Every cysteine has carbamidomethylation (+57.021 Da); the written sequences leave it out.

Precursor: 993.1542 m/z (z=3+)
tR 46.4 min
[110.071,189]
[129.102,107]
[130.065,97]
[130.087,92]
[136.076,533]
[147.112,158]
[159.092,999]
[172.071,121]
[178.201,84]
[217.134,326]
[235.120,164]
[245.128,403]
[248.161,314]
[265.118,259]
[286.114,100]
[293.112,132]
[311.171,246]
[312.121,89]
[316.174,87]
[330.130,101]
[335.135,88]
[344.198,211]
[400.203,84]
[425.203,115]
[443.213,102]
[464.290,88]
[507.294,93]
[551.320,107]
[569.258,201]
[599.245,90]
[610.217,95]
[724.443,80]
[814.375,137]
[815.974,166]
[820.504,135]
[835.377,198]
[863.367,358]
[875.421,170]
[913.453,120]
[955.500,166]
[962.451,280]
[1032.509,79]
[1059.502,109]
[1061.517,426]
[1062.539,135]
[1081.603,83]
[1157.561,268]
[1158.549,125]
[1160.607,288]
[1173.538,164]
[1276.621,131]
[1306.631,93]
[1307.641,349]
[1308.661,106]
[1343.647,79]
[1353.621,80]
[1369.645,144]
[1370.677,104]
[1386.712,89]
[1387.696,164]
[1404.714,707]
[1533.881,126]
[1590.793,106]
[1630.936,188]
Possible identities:
#1 YENGYVHPVNLTWPFVVSGRPDSDTK, probability 0.99
PTMs: none; Formula: C136H197N35O41; Calculated monoisotopic mass: 2976.4406 Da; Precursor error: +0.1 ppm; Explained intensity: 68%; Precursor neutral mass: 2976.441 Da; Order taken from the database: Y1-E2, N3-H7, P8-V9, L11-T12, G19-D24
Interpreted peaks: 159.092 is immonium W, 1404.714 is y13, 136.076 is immonium Y, 1061.517 is y10, 245.128 is int(PF), 863.367 is b7, 1307.641 is y12, 217.134 is int(PF-CO), 248.161 is y2, 1160.607 is y11, 962.451 is y9, 265.118 is a2, 311.171 is int(PVN), 344.198 is int(PFV), 835.377 is a7, 110.071 is immonium H, 875.421 is y8, 235.120 is int(HP), 1173.538 is b10, 1387.696 is y13-NH3, 147.112 is y1, 1369.645 is b12-H2O, 293.112 is b2, 172.071 is int(NG), 1059.502 is b9, 129.102 is y1-H2O, 1590.793 is y14, 610.217 is b5-NH3, 130.087 is y1-NH3, 1386.712 is y13-H2O, 335.135 is int(NGY)

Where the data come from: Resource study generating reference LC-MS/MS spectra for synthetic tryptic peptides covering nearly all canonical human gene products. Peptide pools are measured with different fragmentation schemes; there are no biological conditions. Recorded for this sample: run type: standard. The spectra were recorded with HCD fragmentation. The sample consists of synthetic peptides.